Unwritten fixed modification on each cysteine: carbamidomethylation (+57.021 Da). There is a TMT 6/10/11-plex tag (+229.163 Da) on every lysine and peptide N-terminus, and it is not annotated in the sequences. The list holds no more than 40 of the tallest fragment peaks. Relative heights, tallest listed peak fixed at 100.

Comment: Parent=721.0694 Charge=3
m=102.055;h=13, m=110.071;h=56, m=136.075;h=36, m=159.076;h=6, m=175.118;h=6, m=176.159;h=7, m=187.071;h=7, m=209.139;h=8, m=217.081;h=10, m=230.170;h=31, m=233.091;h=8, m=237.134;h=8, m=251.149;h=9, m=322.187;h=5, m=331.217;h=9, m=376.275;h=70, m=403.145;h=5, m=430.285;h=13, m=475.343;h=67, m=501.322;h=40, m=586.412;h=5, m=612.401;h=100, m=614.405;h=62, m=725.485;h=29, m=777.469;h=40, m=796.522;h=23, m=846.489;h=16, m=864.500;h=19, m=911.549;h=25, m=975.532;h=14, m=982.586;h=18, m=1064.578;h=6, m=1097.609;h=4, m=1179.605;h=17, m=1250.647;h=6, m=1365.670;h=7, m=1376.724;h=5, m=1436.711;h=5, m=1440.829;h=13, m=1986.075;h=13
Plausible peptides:
* TVAIYSEADAN(deam)ALHVK: 99%
PTMs: deamidation on N11; Calculated mass: 2160.1832 Da; Error: +1.5 ppm; Explained intensity: 94%; Cleavages seen: 14 of 15; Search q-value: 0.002; Taxon: Nematostella vectensis; Observed mass: 2160.186 Da
Annotation:
m=102.055;h=13 E immonium, m=110.071;h=56 H immonium, m=136.075;h=36 Y immonium, m=159.076;h=6 int(AD-CO), m=175.118;h=6 n/a, m=176.159;h=7 n/a, m=187.071;h=7 int(AD), m=209.139;h=8 int(HV-CO), m=217.081;h=10 int(SE), m=230.170;h=31 tag ion, m=233.091;h=8 n/a, m=237.134;h=8 int(HV), m=251.149;h=9 int(LH), m=322.187;h=5 int(ALH), m=331.217;h=9 b1, m=376.275;h=70 y1, m=403.145;h=5 int(SEAD), m=430.285;h=13 b2, m=475.343;h=67 y2, m=501.322;h=40 b3, m=586.412;h=5 a4, m=612.401;h=100 y3, m=614.405;h=62 b4, m=725.485;h=29 y4, m=777.469;h=40 b5, m=796.522;h=23 y5, m=846.489;h=16 b6-H2O, m=864.500;h=19 b6, m=911.549;h=25 y6, m=975.532;h=14 b7-H2O, m=982.586;h=18 y7, m=1064.578;h=6 b8, m=1097.609;h=4 y8, m=1179.605;h=17 b9, m=1250.647;h=6 b10, m=1365.670;h=7 b11, m=1376.724;h=5 n/a, m=1436.711;h=5 b12, m=1440.829;h=13 n/a, m=1986.075;h=13 n/a

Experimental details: Sample species: Nematostella vectensis. The sample: material: decellularized mesoglea (extracellular matrix). The proteins had been digested by trypsin. Recorded on Q Exactive.